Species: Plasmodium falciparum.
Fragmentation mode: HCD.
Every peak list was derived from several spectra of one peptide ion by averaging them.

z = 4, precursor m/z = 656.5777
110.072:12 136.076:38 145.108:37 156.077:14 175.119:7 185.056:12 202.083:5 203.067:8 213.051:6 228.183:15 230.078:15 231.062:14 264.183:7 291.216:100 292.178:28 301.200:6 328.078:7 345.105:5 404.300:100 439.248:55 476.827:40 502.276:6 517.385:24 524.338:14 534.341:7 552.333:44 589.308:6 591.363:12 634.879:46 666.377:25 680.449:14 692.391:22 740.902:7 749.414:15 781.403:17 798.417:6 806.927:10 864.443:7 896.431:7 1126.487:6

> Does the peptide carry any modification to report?
Yes, an iTRAQ 4-plex tag on the N-terminus, an iTRAQ 4-plex tag on K14 and an iTRAQ 4-plex tag on K18.

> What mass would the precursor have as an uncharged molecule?
Multiplying (m/z − 1.00728) by 4 gives a neutral mass of 2622.282 Da.

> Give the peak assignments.
136.076 is imm(Y) | 145.108 is tag ion | 185.056 is int DS-18 | 202.083 is int SN | 203.067 is int DS | 230.078 is int ND | 231.062 is int DD | 264.183 is a1 | 291.216 is y1 | 292.178 is b1 | 345.105 is int NDD | 404.300 is y2 | 439.248 is b2 | 476.827 is y5^2+ | 502.276 is int NDK(itraq4) | 517.385 is y3 | 524.338 is a3 | 534.341 is y6^2+ | 552.333 is b3 | 589.308 is int SNDK(itraq4) | 591.363 is y7^2+ | 634.879 is y8^2+ | 666.377 is b4 | 680.449 is y4 | 692.391 is y9^2+ | 740.902 is y10-17^2+ | 749.414 is y10^2+ | 781.403 is b5 | 798.417 is y11-17^2+ | 806.927 is y11^2+ | 864.443 is y12^2+ | 896.431 is b6 | 1126.487 is b8

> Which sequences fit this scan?
  (itraq4)-FFLNDDDDNDSNDK(itraq4)YILK(itraq4) (prob. 0.99)